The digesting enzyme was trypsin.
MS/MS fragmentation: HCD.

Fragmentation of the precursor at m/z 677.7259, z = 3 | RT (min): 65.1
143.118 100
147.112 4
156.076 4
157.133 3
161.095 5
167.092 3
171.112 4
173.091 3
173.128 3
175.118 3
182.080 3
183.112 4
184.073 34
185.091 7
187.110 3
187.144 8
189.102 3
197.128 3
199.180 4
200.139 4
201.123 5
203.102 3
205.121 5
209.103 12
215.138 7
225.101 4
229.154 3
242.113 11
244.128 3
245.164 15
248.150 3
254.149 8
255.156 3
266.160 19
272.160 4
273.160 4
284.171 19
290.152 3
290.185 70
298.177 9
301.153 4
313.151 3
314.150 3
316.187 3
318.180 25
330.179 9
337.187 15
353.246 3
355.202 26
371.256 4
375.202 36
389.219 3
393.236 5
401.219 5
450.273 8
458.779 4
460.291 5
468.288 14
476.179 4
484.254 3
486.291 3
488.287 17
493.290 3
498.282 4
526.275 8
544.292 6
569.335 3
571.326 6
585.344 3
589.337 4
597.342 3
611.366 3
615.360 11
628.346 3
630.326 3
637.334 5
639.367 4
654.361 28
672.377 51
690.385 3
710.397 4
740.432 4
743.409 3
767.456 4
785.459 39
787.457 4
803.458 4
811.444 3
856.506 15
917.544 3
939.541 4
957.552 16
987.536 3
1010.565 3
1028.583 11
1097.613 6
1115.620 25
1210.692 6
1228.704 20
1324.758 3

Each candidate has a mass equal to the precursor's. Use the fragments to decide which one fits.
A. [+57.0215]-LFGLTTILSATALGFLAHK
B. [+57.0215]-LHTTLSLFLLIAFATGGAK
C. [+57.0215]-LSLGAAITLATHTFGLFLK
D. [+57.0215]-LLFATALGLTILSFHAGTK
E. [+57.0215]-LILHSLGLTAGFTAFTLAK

Candidate A, [+57.0215]-LFGLTTILSATALGFLAHK. Matched b and y ions by option: 19 for A, 3 for B, 3 for C, 3 for D and 2 for E.

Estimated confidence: 0.90
Peak assignments:
- 147.11: y1 +K
- 284.17: y2 +H
- 468.29: y4 +LA
- 615.36: y5 +F
- 672.38: y6 +G
- 785.46: y7 +L
- 393.24: y7 2+
- 856.51: y8 +A
- 957.55: y9 +T
- 1028.58: y10 +A
- 1115.62: y11 +S
- 1228.70: y12 +L
- 171.11: b1 +[+57.0215]-L
- 318.18: b2 +F
- 375.20: b3 +G
- 488.29: b4 +L
- 589.34: b5 +T
- 690.39: b6 +T
- 803.46: b7 +I
- 266.16: y2-H2O
- 939.54: y9-H2O
- 1010.57: y10-H2O
- 1097.61: y11-H2O
- 1210.69: y12-H2O
- 1324.76: y13-NH3
- 571.33: b5-H2O
- 143.12: a1
- 290.19: a2
- 460.29: a4
- 173.09: internal AT
- 173.13: internal LS-CO
- 183.11: internal LS-H2O
- 185.09: internal TT-H2O
- 187.14: internal LT-CO
- 197.13: internal LT-H2O
- 201.12: internal LS
- 203.10: internal TT
- 209.10: internal AH
- 215.14: internal LT
- 244.13: internal ATA
- 254.15: internal GLT-H2O
- 272.16: internal GLT
- 298.18: internal LTT-H2O
- 316.19: internal LTT
- 389.22: internal ALGF